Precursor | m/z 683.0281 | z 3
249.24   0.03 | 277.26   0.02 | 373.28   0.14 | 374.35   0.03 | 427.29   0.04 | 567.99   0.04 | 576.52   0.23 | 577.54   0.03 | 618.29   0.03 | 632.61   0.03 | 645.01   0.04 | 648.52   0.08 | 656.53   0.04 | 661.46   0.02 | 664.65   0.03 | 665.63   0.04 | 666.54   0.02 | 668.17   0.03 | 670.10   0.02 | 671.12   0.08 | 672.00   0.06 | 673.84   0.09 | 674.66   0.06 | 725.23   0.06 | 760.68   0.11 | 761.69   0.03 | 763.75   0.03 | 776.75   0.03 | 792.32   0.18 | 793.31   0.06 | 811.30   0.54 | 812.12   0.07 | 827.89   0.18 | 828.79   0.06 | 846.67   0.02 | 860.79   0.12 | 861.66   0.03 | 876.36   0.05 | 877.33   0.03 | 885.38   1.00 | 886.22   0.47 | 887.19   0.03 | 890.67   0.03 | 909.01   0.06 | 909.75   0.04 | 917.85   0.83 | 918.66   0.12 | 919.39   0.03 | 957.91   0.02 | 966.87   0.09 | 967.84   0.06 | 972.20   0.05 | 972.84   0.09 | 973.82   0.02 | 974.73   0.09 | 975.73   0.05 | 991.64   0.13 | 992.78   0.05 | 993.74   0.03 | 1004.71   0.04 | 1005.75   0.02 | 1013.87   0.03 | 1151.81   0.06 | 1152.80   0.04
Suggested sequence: NVNVTANALHPGAIDTNLGR
Conf.: 0.90
Monoisotopic mass: 2046.0606 Da | Intensity explained: 28% | Cleavages seen: 5 of 19 | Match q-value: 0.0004 | Neutral mass: 2046.062 Da | Stretches of unproven order: A6-R20
Peak identities: 427.29 = b4 | 760.68 = y15++ | 811.30 = y16++ | 860.79 = y17++ | 917.85 = y18++ | 966.87 = y19++

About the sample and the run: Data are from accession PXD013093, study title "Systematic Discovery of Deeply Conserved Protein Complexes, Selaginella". The specimen is from Selaginella moellendorffii. Sample conditions: run type: fraction series; material: green tissue; extract: native protein extract, size exclusion chromatography; fraction: SEC fraction 26. enzyme=trypsin. Spectra from Orbitrap Fusion Lumos. The fragment scans are low resolution (about ±0.5 m/z).